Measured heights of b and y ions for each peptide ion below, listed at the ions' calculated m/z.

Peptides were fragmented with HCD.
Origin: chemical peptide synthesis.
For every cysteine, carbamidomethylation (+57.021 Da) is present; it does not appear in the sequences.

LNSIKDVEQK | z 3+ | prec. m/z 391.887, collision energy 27
147.113:11 = y1
228.134:16 = b2
315.166:11 = b3
373.706:15 = y6++
404.214:2 = y3
430.248:14 = y7++
473.764:46 = y8++
503.282:2 = y4
530.785:43 = y9++
618.309:2 = y5
746.404:100 = y6
859.488:18 = y7
946.520:4 = y8

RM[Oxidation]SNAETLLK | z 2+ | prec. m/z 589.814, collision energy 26
147.113:60 = y1
260.197:40 = y2
403.677:20 = b7++
705.298:20 = b6
806.346:60 = b7
919.430:100 = b8
1032.514:80 = b9

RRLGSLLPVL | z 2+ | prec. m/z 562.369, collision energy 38
132.102:6 = y1
231.170:13 = y2
285.677:18 = b5++
313.210:4 = b2
328.223:95 = y3
342.219:33 = b6++
398.761:64 = b7++
441.307:3 = y4
447.288:100 = b8++
496.822:26 = b9++
570.347:5 = b5
683.431:19 = b6
796.515:33 = b7
893.568:1 = b8
967.630:1 = y9
992.636:2 = b9

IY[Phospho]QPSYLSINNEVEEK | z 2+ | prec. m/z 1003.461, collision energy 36
147.113:8 = y1
276.155:4 = y2
357.121:100 = b2
405.198:13 = y3
485.180:43 = b3
504.266:14 = y4
633.309:3 = y5
747.352:10 = y6
861.395:22 = y7
974.479:10 = y8
1061.511:24 = y9
1174.595:14 = y10
1337.658:3 = y11
1424.690:3 = y12
1521.743:14 = y13

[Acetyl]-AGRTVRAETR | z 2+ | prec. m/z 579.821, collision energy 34
175.119:41 = y1
276.167:100 = y2
327.178:16 = b3
428.225:4 = b4
442.241:10 = b8++
476.246:13 = y4
492.765:21 = b9++
523.297:5 = y9++
527.294:9 = b5
731.416:5 = y6
754.432:8 = b7
832.464:7 = y7
883.474:22 = b8
984.522:5 = b9

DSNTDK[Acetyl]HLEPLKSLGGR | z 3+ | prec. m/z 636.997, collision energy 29
175.119:9 = y1
203.066:23 = b2
232.140:7 = y2
289.162:21 = y3
309.190:18 = y6++
402.246:20 = y4
414.259:84 = y8++
418.157:8 = b4
478.780:9 = y9++
489.278:100 = y5
535.322:19 = y10++
603.851:38 = y11++
617.373:47 = y6
688.904:44 = y12++
730.457:7 = y7
746.418:63 = y13++
796.941:62 = y14++
827.510:53 = y8
853.963:56 = y15++
1069.636:11 = y10
1082.475:37 = b9

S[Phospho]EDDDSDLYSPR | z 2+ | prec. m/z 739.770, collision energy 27
175.119:14 = y1
272.172:39 = y2
359.204:100 = y3
522.267:40 = y4
635.351:29 = y5
750.378:24 = y6
837.410:48 = y7
952.437:25 = y8
1067.464:45 = y9
1182.491:32 = y10

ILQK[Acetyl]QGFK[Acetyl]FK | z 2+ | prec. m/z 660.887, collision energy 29
147.113:41 = y1
227.175:47 = b2
294.181:42 = y2
355.234:24 = b3
464.287:33 = y3
525.340:8 = b4
547.803:27 = y8++
604.345:28 = y9++
611.355:9 = y4
668.377:100 = y5
796.435:56 = y6
966.541:84 = y7
1094.599:55 = y8

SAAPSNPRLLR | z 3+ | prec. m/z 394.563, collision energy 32
159.076:35 = b2
175.119:16 = y1
230.114:3 = b3
288.203:1 = y2
327.724:5 = y5++
384.746:3 = y6++
401.287:2 = y3
428.262:22 = y7++
476.788:100 = y8++
512.307:67 = y9++
547.825:11 = y10++
654.441:2 = y5
855.516:1 = y7

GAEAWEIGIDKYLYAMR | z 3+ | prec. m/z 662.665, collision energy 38
129.066:81 = b2
175.119:47 = y1
258.108:32 = b3
306.159:9 = y2
329.146:19 = b4
377.197:24 = y3
472.755:4 = y7++
515.225:2 = b5
530.268:7 = y8++
540.260:62 = y4
615.321:29 = y10++
653.344:70 = y5
671.863:26 = y11++
736.384:12 = y12++
816.407:100 = y6
829.424:7 = y13++
864.943:4 = y14++
927.457:3 = b9
944.502:67 = y7
1042.484:7 = b10
1059.529:70 = y8
1172.613:17 = y9
1229.635:81 = y10
1342.719:25 = y11
1471.761:11 = y12

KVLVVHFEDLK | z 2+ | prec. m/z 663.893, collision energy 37
147.113:69 = y1
228.171:20 = b2
260.197:100 = y2
341.255:20 = b3
375.224:20 = y3
394.701:6 = y6++
440.323:20 = b4
444.235:9 = y7++
504.266:31 = y4
534.298:6 = b9++
539.392:14 = b5
550.311:9 = y9++
651.335:71 = y5
676.450:17 = b6
788.394:86 = y6
823.519:6 = b7
887.462:57 = y7
952.561:3 = b8
986.531:34 = y8
1067.588:17 = b9
1099.615:49 = y9
1180.672:3 = b10
1198.683:14 = y10

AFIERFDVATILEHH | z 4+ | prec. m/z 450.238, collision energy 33
156.077:90 = y1
219.113:32 = b2
268.135:13 = y4++
293.136:43 = y2
324.677:9 = y5++
332.197:2 = b3
375.201:7 = y6++
410.719:3 = y7++
422.178:40 = y3
489.756:2 = b8++
535.262:100 = y4
575.798:2 = b10++
576.302:2 = y14+++
617.341:2 = b5
648.346:32 = y5
733.873:7 = y12++
749.394:25 = y6
790.415:2 = y13++
820.431:9 = y7
879.436:16 = b7
978.504:18 = b8
1049.542:9 = b9
1150.589:3 = b10

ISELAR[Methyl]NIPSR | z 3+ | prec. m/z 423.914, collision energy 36
175.119:23 = y1
201.123:4 = b2
262.151:2 = y2
330.166:6 = b3
359.204:20 = y3
414.246:6 = y7++
470.788:21 = y8++
472.288:7 = y4
535.309:23 = y9++
578.825:100 = y10++
586.331:15 = y5
798.447:9 = b7